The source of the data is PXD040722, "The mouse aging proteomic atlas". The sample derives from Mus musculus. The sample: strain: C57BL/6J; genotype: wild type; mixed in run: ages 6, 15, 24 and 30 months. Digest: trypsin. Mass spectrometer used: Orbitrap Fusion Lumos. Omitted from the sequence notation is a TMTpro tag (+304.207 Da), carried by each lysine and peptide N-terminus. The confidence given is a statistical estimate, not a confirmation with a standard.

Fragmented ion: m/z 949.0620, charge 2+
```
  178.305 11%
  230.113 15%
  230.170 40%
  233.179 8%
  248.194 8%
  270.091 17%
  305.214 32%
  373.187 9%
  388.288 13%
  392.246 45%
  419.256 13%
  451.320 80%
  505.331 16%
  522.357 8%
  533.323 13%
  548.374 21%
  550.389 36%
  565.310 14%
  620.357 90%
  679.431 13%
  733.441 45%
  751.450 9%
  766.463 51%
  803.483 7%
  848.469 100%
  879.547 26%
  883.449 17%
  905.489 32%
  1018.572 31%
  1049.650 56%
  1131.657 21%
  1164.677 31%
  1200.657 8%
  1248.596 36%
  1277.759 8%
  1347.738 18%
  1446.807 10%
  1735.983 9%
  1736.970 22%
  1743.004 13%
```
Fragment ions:
m/z 451.320: y(1)
m/z 550.389: y(2)
m/z 679.431: y(3)
m/z 766.463: y(4)
m/z 879.547: y(5)
m/z 1049.650: y(7)
m/z 1164.677: y(8)
m/z 1277.759: y(9)
m/z 392.246: b(1)
m/z 505.331: b(2)
m/z 620.357: b(3)
m/z 733.441: b(4)
m/z 848.469: b(5)
m/z 905.489: b(6)
m/z 1018.572: b(7)
m/z 1131.657: b(8)
m/z 1347.738: b(10)
m/z 1446.807: b(11)
m/z 305.214: whole tag
Best candidate: SLDLDGIISEVK
Confidence: 99%
Modified residues: only the fixed ones | Precursor error: +1.6 ppm | Share of listed intensity explained: 70% | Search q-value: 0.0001 | Protein match: Keratin, type II cytoskeletal 1 (Krt1, P04104) | Protein positions: 352-363 | Organism: Mus musculus | Precursor neutral mass: 1896.109 Da | Order not shown by the fragments: none